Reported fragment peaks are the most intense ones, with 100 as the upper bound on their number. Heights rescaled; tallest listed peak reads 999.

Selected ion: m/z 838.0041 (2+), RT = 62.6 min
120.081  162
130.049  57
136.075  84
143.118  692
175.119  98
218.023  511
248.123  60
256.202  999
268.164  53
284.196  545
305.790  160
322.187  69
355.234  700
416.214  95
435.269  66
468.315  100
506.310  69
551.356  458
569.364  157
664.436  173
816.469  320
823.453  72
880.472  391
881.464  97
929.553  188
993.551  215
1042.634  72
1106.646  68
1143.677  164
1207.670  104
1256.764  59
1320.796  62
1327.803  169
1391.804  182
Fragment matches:
175.12 y1
322.19 y2
435.27 y3
506.31 y4
823.45 y7
880.47 y8
993.55 y9
1106.65 y10
1207.67 y11
1391.80 y13
284.20 b2
355.23 b3
468.32 b4
569.36 b5
816.47 y8-CH4SO
929.55 y9-CH4SO
1042.63 y10-CH4SO
1256.76 y12-CH4SO
1327.80 y13-CH4SO
551.36 b5-H2O
664.44 b6-H2O
143.12 a1
256.20 a2
120.08 imm F
Ranking:
- (cam)-LIALTLLGM(ox)GLALFR (0.75)
- something else (0.25)
Neutral mass: 1673.994 Da

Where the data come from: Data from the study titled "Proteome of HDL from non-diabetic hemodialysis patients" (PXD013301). The sample is from Homo sapiens. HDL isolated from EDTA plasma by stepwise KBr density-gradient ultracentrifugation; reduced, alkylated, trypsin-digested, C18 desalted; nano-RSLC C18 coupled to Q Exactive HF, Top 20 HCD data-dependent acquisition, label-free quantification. Experimental condition: material: HDL from plasma; clinical group: hemodialysis, non-diabetic. The digest was prepared with trypsin.